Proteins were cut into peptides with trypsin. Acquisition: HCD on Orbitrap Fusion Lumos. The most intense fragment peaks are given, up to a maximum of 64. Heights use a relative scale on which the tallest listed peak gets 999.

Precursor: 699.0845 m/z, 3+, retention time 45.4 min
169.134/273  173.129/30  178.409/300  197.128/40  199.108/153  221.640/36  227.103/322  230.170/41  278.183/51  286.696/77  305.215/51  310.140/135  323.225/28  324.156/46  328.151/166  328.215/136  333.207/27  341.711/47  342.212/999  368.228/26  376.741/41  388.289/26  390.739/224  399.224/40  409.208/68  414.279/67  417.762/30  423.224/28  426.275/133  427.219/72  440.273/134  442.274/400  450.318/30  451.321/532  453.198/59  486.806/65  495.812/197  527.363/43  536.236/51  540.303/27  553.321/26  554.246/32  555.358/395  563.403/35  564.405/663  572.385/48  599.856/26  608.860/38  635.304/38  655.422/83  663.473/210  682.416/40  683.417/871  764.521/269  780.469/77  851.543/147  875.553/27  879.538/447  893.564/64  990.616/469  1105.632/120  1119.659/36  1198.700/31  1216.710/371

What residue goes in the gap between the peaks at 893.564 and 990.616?
The peaks are 97.052 apart, matching proline (P) with residue mass 97.053.

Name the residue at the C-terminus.
It is lysine (K).

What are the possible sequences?
(+304.21)-HLQPVPEPETVLK(+304.21)
P(correct): 99%

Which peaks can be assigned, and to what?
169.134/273[int. PV-28]  173.129/30[?]  178.409/300[?]  197.128/40[int. PV]  199.108/153[int. PE-28]  221.640/36[b1^2+]  227.103/322[int. PE]  230.170/41[?]  278.183/51[b2^2+]  286.696/77[?]  305.215/51[intact tag]  310.140/135[int. PET-18]  323.225/28[?]  324.156/46[int. PEP]  328.151/166[int. PET]  328.215/136[?]  333.207/27[b3-18^2+]  341.711/47[?]  342.212/999[b3^2+]  368.228/26[?]  376.741/41[?]  388.289/26[?]  390.739/224[b4^2+]  399.224/40[?]  409.208/68[?]  414.279/67[a1]  417.762/30[?]  423.224/28[int. PVPE]  426.275/133[?]  427.219/72[int. PETV]  440.273/134[b5^2+]  442.274/400[b1]  450.318/30[?]  451.321/532[y1]  453.198/59[int. PEPE]  486.806/65[y6-18^2+]  495.812/197[y6^2+]  527.363/43[a2]  536.236/51[?]  540.303/27[int. PETVL]  553.321/26[b7^2+]  554.246/32[int. PEPET]  555.358/395[b2]  563.403/35[?]  564.405/663[y2]  572.385/48[?]  599.856/26[y8-18^2+]  608.860/38[y8^2+]  635.304/38[?]  655.422/83[a3]  663.473/210[y3]  682.416/40[?]  683.417/871[b3]  764.521/269[y4]  780.469/77[b4]  851.543/147[a5]  875.553/27[y5-18]  879.538/447[b5]  893.564/64[y5]  990.616/469[y6]  1105.632/120[b7]  1119.659/36[y7]  1198.700/31[y8-18]  1216.710/371[y8]

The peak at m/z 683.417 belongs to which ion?
The peak at m/z 683.417 is assigned to b3, which represents the first 3 residues (HLQ), charge 1+.

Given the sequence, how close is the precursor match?
The error is -0.8 ppm relative to the theoretical m/z of 699.0851.

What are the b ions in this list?
b1, b2, b3, b4, b5 and b7.